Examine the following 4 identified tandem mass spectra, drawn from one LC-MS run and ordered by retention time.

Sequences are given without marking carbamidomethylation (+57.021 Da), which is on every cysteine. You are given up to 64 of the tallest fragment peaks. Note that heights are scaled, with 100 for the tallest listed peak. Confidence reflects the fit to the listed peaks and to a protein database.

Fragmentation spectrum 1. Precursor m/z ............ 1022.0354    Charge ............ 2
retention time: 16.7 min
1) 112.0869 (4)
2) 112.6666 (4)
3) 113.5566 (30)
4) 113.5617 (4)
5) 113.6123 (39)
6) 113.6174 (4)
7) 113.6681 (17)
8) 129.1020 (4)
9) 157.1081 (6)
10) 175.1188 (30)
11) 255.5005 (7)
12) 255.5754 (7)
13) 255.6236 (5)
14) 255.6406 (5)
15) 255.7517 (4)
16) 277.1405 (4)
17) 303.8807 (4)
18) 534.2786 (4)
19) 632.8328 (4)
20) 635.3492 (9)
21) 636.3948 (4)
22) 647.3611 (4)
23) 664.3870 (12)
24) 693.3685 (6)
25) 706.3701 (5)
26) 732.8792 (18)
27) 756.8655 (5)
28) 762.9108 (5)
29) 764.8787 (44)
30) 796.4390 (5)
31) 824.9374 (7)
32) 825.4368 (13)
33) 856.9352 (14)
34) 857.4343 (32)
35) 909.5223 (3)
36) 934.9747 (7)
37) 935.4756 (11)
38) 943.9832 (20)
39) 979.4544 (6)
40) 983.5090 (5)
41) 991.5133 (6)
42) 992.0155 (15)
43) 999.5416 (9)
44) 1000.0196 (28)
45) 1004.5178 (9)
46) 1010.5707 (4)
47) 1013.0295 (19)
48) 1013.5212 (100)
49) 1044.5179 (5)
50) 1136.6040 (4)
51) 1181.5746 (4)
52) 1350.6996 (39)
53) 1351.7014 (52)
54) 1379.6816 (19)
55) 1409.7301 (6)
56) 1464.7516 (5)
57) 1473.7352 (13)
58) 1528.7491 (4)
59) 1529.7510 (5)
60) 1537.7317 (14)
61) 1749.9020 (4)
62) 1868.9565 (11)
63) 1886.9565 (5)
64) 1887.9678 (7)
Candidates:
  RHTGVIPTHHQFITNER (99%)
Modifications: none
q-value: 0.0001
What each peak is:
1) 112.0869 (4) "R-NH3 immonium"
2) 112.6666 (4) "?"
3) 113.5566 (30) "?"
4) 113.5617 (4) "?"
5) 113.6123 (39) "?"
6) 113.6174 (4) "?"
7) 113.6681 (17) "?"
8) 129.1020 (4) "?"
9) 157.1081 (6) "y1-H2O"
10) 175.1188 (30) "y1"
11) 255.5005 (7) "?"
12) 255.5754 (7) "?"
13) 255.6236 (5) "?"
14) 255.6406 (5) "?"
15) 255.7517 (4) "?"
16) 277.1405 (4) "b2-NH3"
17) 303.8807 (4) "?"
18) 534.2786 (4) "b5-NH3"
19) 632.8328 (4) "b11^2+"
20) 635.3492 (9) "?"
21) 636.3948 (4) "a6"
22) 647.3611 (4) "b6-NH3"
23) 664.3870 (12) "b6"
24) 693.3685 (6) "?"
25) 706.3701 (5) "b12^2+"
26) 732.8792 (18) "?"
27) 756.8655 (5) "?"
28) 762.9108 (5) "b13^2+"
29) 764.8787 (44) "?"
30) 796.4390 (5) "?"
31) 824.9374 (7) "y14^2+"
32) 825.4368 (13) "y14^2+ isotope"
33) 856.9352 (14) "?"
34) 857.4343 (32) "?"
35) 909.5223 (3) "?"
36) 934.9747 (7) "b16^2+"
37) 935.4756 (11) "y16-NH3^2+"
38) 943.9832 (20) "y16^2+"
39) 979.4544 (6) "?"
40) 983.5090 (5) "?"
41) 991.5133 (6) "?"
42) 992.0155 (15) "?"
43) 999.5416 (9) "b9"
44) 1000.0196 (28) "?"
45) 1004.5178 (9) "?"
46) 1010.5707 (4) "?"
47) 1013.0295 (19) "prec-H2O^2+"
48) 1013.5212 (100) "prec-NH3^2+"
49) 1044.5179 (5) "y8"
50) 1136.6040 (4) "b10"
51) 1181.5746 (4) "y9"
52) 1350.6996 (39) "?"
53) 1351.7014 (52) "?"
54) 1379.6816 (19) "y11"
55) 1409.7301 (6) "?"
56) 1464.7516 (5) "?"
57) 1473.7352 (13) "?"
58) 1528.7491 (4) "?"
59) 1529.7510 (5) "?"
60) 1537.7317 (14) "?"
61) 1749.9020 (4) "y15"
62) 1868.9565 (11) "b16"
63) 1886.9565 (5) "y16"
64) 1887.9678 (7) "y16 isotope"

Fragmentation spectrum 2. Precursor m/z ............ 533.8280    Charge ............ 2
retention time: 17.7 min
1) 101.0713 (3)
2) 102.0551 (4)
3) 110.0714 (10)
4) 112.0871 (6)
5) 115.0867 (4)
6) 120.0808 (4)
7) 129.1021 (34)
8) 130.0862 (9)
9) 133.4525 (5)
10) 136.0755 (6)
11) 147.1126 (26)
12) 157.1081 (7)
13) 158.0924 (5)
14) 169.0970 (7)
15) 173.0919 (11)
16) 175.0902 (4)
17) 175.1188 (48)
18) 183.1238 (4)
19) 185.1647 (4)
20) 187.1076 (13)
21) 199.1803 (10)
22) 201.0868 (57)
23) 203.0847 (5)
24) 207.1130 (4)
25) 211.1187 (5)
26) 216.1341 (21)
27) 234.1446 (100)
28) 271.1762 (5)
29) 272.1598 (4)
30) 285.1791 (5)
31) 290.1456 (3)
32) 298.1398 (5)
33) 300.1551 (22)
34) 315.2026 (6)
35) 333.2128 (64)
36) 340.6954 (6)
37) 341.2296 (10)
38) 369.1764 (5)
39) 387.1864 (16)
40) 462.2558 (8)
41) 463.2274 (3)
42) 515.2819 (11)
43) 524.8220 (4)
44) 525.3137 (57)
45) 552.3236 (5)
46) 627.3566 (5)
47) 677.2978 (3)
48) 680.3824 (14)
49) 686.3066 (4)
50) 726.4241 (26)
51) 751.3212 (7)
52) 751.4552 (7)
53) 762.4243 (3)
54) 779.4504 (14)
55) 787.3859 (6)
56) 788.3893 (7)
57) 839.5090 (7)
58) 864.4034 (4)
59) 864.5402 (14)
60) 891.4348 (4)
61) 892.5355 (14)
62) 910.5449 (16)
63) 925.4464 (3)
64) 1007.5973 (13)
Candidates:
  RAIPNQVIR (99%)
Modifications: none
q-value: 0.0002
What each peak is:
1) 101.0713 (3) "Q immonium"
2) 102.0551 (4) "?"
3) 110.0714 (10) "?"
4) 112.0871 (6) "R-NH3 immonium"
5) 115.0867 (4) "?"
6) 120.0808 (4) "?"
7) 129.1021 (34) "?"
8) 130.0862 (9) "?"
9) 133.4525 (5) "?"
10) 136.0755 (6) "?"
11) 147.1126 (26) "?"
12) 157.1081 (7) "y1-H2O"
13) 158.0924 (5) "y1-NH3"
14) 169.0970 (7) "?"
15) 173.0919 (11) "?"
16) 175.0902 (4) "?"
17) 175.1188 (48) "y1"
18) 183.1238 (4) "?"
19) 185.1647 (4) "?"
20) 187.1076 (13) "?"
21) 199.1803 (10) "?"
22) 201.0868 (57) "?"
23) 203.0847 (5) "?"
24) 207.1130 (4) "?"
25) 211.1187 (5) "b2-NH3"
26) 216.1341 (21) "?"
27) 234.1446 (100) "?"
28) 271.1762 (5) "y2-NH3"
29) 272.1598 (4) "?"
30) 285.1791 (5) "?"
31) 290.1456 (3) "?"
32) 298.1398 (5) "?"
33) 300.1551 (22) "?"
34) 315.2026 (6) "?"
35) 333.2128 (64) "?"
36) 340.6954 (6) "b6^2+"
37) 341.2296 (10) "b3"
38) 369.1764 (5) "?"
39) 387.1864 (16) "?"
40) 462.2558 (8) "?"
41) 463.2274 (3) "?"
42) 515.2819 (11) "?"
43) 524.8220 (4) "prec-H2O^2+"
44) 525.3137 (57) "prec-NH3^2+"
45) 552.3236 (5) "b5"
46) 627.3566 (5) "?"
47) 677.2978 (3) "?"
48) 680.3824 (14) "b6"
49) 686.3066 (4) "?"
50) 726.4241 (26) "y6"
51) 751.3212 (7) "?"
52) 751.4552 (7) "a7"
53) 762.4243 (3) "b7-NH3"
54) 779.4504 (14) "b7"
55) 787.3859 (6) "?"
56) 788.3893 (7) "?"
57) 839.5090 (7) "y7"
58) 864.4034 (4) "?"
59) 864.5402 (14) "a8"
60) 891.4348 (4) "?"
61) 892.5355 (14) "b8"
62) 910.5449 (16) "y8"
63) 925.4464 (3) "?"
64) 1007.5973 (13) "?"

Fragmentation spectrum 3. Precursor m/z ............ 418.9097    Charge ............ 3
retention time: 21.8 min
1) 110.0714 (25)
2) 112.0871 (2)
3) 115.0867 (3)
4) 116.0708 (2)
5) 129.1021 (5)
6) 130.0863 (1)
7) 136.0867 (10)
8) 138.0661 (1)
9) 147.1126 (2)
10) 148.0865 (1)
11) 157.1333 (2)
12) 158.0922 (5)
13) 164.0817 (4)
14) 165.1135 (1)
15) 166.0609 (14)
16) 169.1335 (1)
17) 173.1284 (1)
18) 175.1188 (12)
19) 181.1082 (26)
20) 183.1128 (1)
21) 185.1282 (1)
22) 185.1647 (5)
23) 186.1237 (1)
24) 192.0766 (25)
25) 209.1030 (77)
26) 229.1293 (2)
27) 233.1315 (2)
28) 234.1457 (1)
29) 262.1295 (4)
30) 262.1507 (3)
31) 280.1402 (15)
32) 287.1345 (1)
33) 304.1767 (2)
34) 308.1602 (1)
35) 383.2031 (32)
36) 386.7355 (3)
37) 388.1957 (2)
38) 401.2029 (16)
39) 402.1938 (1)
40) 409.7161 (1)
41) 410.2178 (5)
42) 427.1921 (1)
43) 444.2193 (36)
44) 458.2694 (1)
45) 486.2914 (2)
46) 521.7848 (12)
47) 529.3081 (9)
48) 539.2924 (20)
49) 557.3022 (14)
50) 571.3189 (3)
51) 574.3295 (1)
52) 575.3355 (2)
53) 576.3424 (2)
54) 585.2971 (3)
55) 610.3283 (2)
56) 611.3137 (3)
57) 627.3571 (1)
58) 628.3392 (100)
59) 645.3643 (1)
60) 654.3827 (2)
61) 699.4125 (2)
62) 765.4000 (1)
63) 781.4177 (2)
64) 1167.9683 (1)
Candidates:
  LVSTLRPPESR (90%)
Modifications: none
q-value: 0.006
What each peak is:
1) 110.0714 (25) "?"
2) 112.0871 (2) "R-NH3 immonium"
3) 115.0867 (3) "?"
4) 116.0708 (2) "?"
5) 129.1021 (5) "?"
6) 130.0863 (1) "?"
7) 136.0867 (10) "?"
8) 138.0661 (1) "?"
9) 147.1126 (2) "?"
10) 148.0865 (1) "?"
11) 157.1333 (2) "?"
12) 158.0922 (5) "y1-NH3"
13) 164.0817 (4) "?"
14) 165.1135 (1) "?"
15) 166.0609 (14) "?"
16) 169.1335 (1) "?"
17) 173.1284 (1) "?"
18) 175.1188 (12) "y1"
19) 181.1082 (26) "?"
20) 183.1128 (1) "?"
21) 185.1282 (1) "?"
22) 185.1647 (5) "a2"
23) 186.1237 (1) "?"
24) 192.0766 (25) "?"
25) 209.1030 (77) "?"
26) 229.1293 (2) "?"
27) 233.1315 (2) "?"
28) 234.1457 (1) "?"
29) 262.1295 (4) "?"
30) 262.1507 (3) "y2"
31) 280.1402 (15) "?"
32) 287.1345 (1) "?"
33) 304.1767 (2) "?"
34) 308.1602 (1) "?"
35) 383.2031 (32) "?"
36) 386.7355 (3) "?"
37) 388.1957 (2) "?"
38) 401.2029 (16) "?"
39) 402.1938 (1) "?"
40) 409.7161 (1) "?"
41) 410.2178 (5) "?"
42) 427.1921 (1) "?"
43) 444.2193 (36) "?"
44) 458.2694 (1) "?"
45) 486.2914 (2) "?"
46) 521.7848 (12) "y9^2+"
47) 529.3081 (9) "?"
48) 539.2924 (20) "?"
49) 557.3022 (14) "?"
50) 571.3189 (3) "y10^2+"
51) 574.3295 (1) "?"
52) 575.3355 (2) "?"
53) 576.3424 (2) "?"
54) 585.2971 (3) "y5"
55) 610.3283 (2) "?"
56) 611.3137 (3) "?"
57) 627.3571 (1) "?"
58) 628.3392 (100) "?"
59) 645.3643 (1) "?"
60) 654.3827 (2) "?"
61) 699.4125 (2) "?"
62) 765.4000 (1) "?"
63) 781.4177 (2) "?"
64) 1167.9683 (1) "?"

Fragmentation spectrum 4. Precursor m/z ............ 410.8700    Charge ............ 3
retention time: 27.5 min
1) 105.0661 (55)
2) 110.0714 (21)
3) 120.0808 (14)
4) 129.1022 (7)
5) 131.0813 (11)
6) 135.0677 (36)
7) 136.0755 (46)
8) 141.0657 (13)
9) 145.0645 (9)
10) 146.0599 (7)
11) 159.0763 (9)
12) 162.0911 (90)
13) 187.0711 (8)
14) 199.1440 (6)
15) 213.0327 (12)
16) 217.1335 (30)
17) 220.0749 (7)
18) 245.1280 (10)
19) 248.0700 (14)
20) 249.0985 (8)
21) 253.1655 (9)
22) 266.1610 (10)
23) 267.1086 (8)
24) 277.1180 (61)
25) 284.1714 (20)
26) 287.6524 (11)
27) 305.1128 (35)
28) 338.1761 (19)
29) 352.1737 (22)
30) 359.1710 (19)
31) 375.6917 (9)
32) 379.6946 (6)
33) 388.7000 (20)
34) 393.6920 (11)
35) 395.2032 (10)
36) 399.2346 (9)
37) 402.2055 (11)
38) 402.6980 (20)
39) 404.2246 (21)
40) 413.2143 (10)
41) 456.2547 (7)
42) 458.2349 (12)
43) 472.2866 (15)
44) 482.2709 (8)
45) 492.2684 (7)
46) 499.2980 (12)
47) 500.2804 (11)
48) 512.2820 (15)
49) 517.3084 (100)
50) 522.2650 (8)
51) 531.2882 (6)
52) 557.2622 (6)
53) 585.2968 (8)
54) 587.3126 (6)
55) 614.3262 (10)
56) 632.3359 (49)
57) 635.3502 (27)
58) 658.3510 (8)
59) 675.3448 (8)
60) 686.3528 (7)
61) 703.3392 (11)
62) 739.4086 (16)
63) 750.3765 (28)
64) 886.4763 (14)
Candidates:
  SCPFNIVEHK (90%)
Modifications: only the fixed ones
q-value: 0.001
What each peak is:
1) 105.0661 (55) "?"
2) 110.0714 (21) "H immonium"
3) 120.0808 (14) "F immonium"
4) 129.1022 (7) "y1-H2O"
5) 131.0813 (11) "?"
6) 135.0677 (36) "?"
7) 136.0755 (46) "?"
8) 141.0657 (13) "?"
9) 145.0645 (9) "?"
10) 146.0599 (7) "?"
11) 159.0763 (9) "?"
12) 162.0911 (90) "?"
13) 187.0711 (8) "?"
14) 199.1440 (6) "?"
15) 213.0327 (12) "?"
16) 217.1335 (30) "?"
17) 220.0749 (7) "a2"
18) 245.1280 (10) "?"
19) 248.0700 (14) "b2"
20) 249.0985 (8) "?"
21) 253.1655 (9) "?"
22) 266.1610 (10) "y2-H2O"
23) 267.1086 (8) "?"
24) 277.1180 (61) "?"
25) 284.1714 (20) "y2"
26) 287.6524 (11) "?"
27) 305.1128 (35) "?"
28) 338.1761 (19) "?"
29) 352.1737 (22) "?"
30) 359.1710 (19) "?"
31) 375.6917 (9) "?"
32) 379.6946 (6) "?"
33) 388.7000 (20) "?"
34) 393.6920 (11) "?"
35) 395.2032 (10) "y3-H2O"
36) 399.2346 (9) "?"
37) 402.2055 (11) "?"
38) 402.6980 (20) "?"
39) 404.2246 (21) "?"
40) 413.2143 (10) "y3"
41) 456.2547 (7) "?"
42) 458.2349 (12) "?"
43) 472.2866 (15) "?"
44) 482.2709 (8) "?"
45) 492.2684 (7) "y8^2+"
46) 499.2980 (12) "?"
47) 500.2804 (11) "?"
48) 512.2820 (15) "y4"
49) 517.3084 (100) "?"
50) 522.2650 (8) "?"
51) 531.2882 (6) "?"
52) 557.2622 (6) "?"
53) 585.2968 (8) "?"
54) 587.3126 (6) "?"
55) 614.3262 (10) "?"
56) 632.3359 (49) "?"
57) 635.3502 (27) "?"
58) 658.3510 (8) "?"
59) 675.3448 (8) "?"
60) 686.3528 (7) "?"
61) 703.3392 (11) "?"
62) 739.4086 (16) "y6"
63) 750.3765 (28) "?"
64) 886.4763 (14) "y7"

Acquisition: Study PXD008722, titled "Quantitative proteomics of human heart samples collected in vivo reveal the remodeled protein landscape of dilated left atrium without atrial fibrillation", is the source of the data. The sample originates from Homo sapiens. Deep label-free proteomics of cardiac biopsies taken during mitral valve surgery from patients with mitral valve regurgitation and dilated left atrium but no atrial fibrillation, comparing right atrium, left atrium and left ventricle. These runs cover only right atrial biopsies from three individuals, each pre-fractionated into 12 high-pH fractions. Sample details: material: right atrium biopsy; clinical group: mitral valve regurgitation; fraction: 12. Protease used: trypsin. Acquired on Q Exactive with HCD.